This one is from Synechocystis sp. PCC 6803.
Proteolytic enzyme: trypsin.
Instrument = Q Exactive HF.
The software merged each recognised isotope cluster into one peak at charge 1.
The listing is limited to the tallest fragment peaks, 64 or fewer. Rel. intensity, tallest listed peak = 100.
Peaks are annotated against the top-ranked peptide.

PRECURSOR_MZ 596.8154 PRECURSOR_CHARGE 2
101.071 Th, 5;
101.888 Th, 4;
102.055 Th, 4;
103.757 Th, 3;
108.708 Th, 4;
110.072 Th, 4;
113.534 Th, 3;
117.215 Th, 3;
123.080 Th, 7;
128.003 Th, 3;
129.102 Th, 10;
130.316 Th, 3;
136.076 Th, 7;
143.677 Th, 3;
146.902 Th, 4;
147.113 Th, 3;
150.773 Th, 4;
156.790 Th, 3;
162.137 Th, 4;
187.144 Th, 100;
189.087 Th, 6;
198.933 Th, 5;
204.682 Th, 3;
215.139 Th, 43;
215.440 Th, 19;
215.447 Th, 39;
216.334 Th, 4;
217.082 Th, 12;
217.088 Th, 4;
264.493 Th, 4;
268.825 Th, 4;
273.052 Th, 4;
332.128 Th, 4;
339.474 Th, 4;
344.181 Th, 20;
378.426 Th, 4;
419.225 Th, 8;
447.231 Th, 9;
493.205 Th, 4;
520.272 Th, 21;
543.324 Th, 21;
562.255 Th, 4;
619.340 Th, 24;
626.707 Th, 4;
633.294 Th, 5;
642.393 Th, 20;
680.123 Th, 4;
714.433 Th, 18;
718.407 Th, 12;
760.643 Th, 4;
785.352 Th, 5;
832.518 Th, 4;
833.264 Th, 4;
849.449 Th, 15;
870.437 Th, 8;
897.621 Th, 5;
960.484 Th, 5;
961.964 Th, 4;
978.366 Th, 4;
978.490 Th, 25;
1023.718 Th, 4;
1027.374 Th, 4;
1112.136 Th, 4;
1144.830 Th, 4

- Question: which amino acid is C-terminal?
  K, lysine.

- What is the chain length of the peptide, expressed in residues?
  11 residues long.

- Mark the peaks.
  y1 147.113; y4 419.225; y5 520.272; y6 619.340; y7 718.407; y8 849.449; y9 978.490; b2 215.139; b3 344.181; y1-H2O 129.102; y9-H2O 960.484; a2 187.144; immonium E 102.055

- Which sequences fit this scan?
  TLEMVVTGTNK, probability 99%

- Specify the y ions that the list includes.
  y1, y4, y5, y6, y7, y8 and y9.